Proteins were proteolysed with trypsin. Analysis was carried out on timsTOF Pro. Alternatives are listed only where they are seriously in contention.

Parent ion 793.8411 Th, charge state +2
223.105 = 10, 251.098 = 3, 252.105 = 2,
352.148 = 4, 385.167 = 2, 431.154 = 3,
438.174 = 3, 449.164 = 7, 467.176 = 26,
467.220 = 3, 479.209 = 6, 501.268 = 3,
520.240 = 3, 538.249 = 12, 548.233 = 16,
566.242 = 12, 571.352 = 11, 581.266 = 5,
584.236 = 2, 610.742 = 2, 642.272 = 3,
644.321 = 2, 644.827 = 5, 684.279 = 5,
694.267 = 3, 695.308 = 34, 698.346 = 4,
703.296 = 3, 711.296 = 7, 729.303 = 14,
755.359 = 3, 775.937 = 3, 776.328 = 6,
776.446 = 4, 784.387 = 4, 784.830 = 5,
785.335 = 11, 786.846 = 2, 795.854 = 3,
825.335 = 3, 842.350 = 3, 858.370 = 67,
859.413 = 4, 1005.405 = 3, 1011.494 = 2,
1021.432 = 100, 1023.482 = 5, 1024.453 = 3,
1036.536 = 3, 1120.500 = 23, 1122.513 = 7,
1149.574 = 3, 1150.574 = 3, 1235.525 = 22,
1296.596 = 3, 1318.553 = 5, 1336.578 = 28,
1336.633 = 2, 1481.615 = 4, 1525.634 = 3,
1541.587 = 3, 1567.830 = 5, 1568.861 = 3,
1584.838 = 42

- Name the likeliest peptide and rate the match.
  SYTDVYYNNYER - 99%

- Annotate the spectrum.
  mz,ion
223.105,a2
251.098,b2
352.148,b3
449.164,b4-H2O
467.176,b4
467.220,y3
479.209,internal YTDV
538.249,a5
548.233,b5-H2O
566.242,b5
581.266,y4
695.308,y5
711.296,b6-H2O
729.303,b6
784.830,precursor-H2O 2+
858.370,y6
1021.432,y7
1120.500,y8
1235.525,y9
1318.553,y10-H2O
1336.578,y10
1481.615,y11-H2O

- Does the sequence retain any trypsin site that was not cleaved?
  It has none.

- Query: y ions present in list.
  y3, y4, y5, y6, y7, y8, y9 and y10.

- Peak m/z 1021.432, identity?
  At m/z 1021.432: y7, corresponding to the last 7 residues (YYNNYER), charge 1+.